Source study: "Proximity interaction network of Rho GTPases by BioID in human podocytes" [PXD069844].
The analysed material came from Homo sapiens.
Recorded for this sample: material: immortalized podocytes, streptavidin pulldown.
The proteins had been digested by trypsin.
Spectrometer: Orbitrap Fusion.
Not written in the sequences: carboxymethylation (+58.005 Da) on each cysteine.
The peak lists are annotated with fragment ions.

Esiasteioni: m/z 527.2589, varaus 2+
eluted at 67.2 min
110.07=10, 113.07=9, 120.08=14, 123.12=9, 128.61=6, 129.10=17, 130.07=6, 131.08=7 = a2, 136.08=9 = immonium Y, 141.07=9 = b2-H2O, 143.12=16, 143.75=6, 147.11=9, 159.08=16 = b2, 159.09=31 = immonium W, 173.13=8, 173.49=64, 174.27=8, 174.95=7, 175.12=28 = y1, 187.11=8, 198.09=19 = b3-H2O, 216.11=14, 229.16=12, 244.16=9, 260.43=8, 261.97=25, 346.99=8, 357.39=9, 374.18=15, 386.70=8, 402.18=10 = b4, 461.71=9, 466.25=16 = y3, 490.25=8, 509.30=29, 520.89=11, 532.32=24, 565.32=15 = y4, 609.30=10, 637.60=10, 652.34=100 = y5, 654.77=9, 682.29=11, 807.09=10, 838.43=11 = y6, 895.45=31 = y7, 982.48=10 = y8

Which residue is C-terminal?
R, arginine.

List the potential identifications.
ASGWSVQYR - high, 99%

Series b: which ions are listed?
b2 and b4.